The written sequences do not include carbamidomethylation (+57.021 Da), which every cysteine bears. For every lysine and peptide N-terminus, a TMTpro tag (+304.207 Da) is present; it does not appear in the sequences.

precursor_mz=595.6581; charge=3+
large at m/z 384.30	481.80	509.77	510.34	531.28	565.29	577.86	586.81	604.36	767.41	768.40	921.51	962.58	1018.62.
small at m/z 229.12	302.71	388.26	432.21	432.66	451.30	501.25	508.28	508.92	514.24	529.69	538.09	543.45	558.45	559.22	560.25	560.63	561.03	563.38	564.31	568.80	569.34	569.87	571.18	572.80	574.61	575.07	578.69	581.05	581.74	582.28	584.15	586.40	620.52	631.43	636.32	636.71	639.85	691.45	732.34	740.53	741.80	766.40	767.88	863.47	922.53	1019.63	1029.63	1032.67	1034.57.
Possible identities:
* GNQYPPGPGVPELR, 0.90
Mass error: -1.0 ppm
Cleavages seen: 5 of 13
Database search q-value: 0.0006
Measured neutral mass: 1783.952 Da
Order taken from the database: G1-Q3, Y4-P5, P6-G7, P8-G9, P11-R14
Ions assigned: {"384.30": "y(7)^2", "509.77": "y(10)^2 or b(7)^2", "514.24": "y(4)", "577.86": "b(9)-H2O^2", "586.81": "b(9)^2", "604.36": "b(3)", "636.32": "b(10)^2", "767.41": "y(7) or b(4)", "921.51": "y(9)", "922.53": "y(9) 13C", "1018.62": "y(10) or b(7)"}

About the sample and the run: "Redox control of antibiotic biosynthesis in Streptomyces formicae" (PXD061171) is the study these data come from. Organism(s): Streptomyces formicae. Recorded for this sample: material: whole-cell biomass; medium: SFM agar; time: 5 days growth. Peptides were generated by digestion with trypsin. Mass spectrometer Orbitrap Eclipse, fragmentation CID. Fragment masses are of low resolution, good to about 0.5 m/z.